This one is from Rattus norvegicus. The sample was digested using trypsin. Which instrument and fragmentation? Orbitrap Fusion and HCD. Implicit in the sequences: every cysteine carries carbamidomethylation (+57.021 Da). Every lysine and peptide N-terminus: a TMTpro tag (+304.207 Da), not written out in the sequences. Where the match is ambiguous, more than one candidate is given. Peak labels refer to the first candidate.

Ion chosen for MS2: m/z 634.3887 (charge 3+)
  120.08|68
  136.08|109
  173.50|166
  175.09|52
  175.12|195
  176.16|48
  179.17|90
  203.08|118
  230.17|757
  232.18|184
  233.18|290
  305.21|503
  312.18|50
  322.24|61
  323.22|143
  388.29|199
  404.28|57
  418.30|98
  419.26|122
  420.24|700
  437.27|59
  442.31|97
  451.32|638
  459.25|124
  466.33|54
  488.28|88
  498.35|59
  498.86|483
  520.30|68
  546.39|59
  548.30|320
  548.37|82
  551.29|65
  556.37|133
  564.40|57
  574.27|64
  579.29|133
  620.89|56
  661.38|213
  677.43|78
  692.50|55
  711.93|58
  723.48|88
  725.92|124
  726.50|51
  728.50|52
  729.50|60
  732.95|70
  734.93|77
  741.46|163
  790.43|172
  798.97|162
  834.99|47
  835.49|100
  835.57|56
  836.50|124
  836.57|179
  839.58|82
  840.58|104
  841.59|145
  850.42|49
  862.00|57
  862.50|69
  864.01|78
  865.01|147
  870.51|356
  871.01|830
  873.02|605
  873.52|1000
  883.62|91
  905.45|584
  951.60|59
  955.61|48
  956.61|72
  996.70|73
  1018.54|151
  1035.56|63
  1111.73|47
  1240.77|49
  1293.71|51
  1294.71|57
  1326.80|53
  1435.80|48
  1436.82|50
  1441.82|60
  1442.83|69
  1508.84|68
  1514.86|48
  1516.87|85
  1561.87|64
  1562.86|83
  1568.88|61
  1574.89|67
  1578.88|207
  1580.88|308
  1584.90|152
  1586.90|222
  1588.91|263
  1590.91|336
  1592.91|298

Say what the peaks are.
{"y1 +K": 451.32, "y2 +K": 883.62, "y2^2+": 442.31, "y3 +L": 996.70, "y3^2+": 498.86, "y4 +D": 1111.73, "y4^2+": 556.37, "y5 +E": 1240.77, "y5^2+": 620.89, "y6^2+ +L": 677.43, "y7^2+ +Q": 741.46, "b1 +D": 420.24, "b2 +Q": 548.30, "b3 +L": 661.38, "b4 +E": 790.43, "b5 +D": 905.45, "b6 +L": 1018.54, "b7^2+ +K": 725.92, "y7-NH3^2+": 732.95, "a2": 520.30, "tag ion": 305.21}

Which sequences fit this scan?
DQLEDLKK
Estimated confidence: confident, 99%

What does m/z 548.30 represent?
For m/z 548.30, the assignment is b2: the first 2 residues (DQ), charge 1+.

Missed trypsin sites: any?
Count: 1. Location: after K7.